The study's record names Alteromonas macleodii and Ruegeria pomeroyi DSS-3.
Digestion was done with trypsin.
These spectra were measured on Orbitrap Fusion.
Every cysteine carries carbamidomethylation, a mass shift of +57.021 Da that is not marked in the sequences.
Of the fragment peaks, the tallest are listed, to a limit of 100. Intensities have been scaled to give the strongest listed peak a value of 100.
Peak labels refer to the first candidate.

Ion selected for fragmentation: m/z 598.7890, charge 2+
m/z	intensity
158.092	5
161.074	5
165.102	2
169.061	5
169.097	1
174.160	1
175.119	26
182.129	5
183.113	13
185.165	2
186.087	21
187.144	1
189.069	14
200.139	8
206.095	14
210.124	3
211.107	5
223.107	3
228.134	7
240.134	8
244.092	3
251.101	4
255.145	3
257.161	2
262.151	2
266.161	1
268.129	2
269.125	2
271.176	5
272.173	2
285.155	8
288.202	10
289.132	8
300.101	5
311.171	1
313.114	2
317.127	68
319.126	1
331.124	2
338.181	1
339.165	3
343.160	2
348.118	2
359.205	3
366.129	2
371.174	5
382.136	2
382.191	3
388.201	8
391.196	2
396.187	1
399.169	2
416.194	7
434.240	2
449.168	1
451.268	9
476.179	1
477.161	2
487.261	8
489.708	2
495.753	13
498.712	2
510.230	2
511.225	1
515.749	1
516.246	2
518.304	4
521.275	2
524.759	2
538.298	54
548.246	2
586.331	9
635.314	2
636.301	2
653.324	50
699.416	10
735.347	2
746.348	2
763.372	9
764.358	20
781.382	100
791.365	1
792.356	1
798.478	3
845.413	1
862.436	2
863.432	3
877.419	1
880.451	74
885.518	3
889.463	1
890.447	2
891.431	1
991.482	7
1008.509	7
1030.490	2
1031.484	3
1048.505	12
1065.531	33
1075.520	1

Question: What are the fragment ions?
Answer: 175.12 -> y1, 288.20 -> y2, 451.27 -> y3, 538.30 -> y4, 653.32 -> y5, 781.38 -> y6, 391.20 -> y6 2+, 880.45 -> y7, 1008.51 -> y8, 1065.53 -> y9, 189.07 -> b2, 317.13 -> b3, 416.19 -> b4, 158.09 -> y1-NH3, 271.18 -> y2-NH3, 434.24 -> y3-NH3, 521.28 -> y4-NH3, 635.31 -> y5-H2O, 636.30 -> y5-NH3, 763.37 -> y6-H2O, 764.36 -> y6-NH3, 382.19 -> y6-H2O 2+, 862.44 -> y7-H2O, 863.43 -> y7-NH3, 991.48 -> y8-NH3, 495.75 -> y8-H2O 2+, 1048.51 -> y9-NH3, 524.76 -> y9-NH3 2+, 300.10 -> b3-NH3, 399.17 -> b4-NH3, 161.07 -> a2, 289.13 -> a3, 388.20 -> a4, 186.09 -> GQ internal, 200.14 -> QV-CO internal, 223.11 -> SY-CO internal, 228.13 -> QV internal, 244.09 -> QD internal, 251.10 -> SY internal, 285.16 -> GQV internal, 313.11 -> QDS-H2O internal, 331.12 -> QDS internal, 343.16 -> VQD internal, 348.12 -> DSY-H2O internal, 366.13 -> DSY internal

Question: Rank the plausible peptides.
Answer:
  MGQVQDSYLR 99%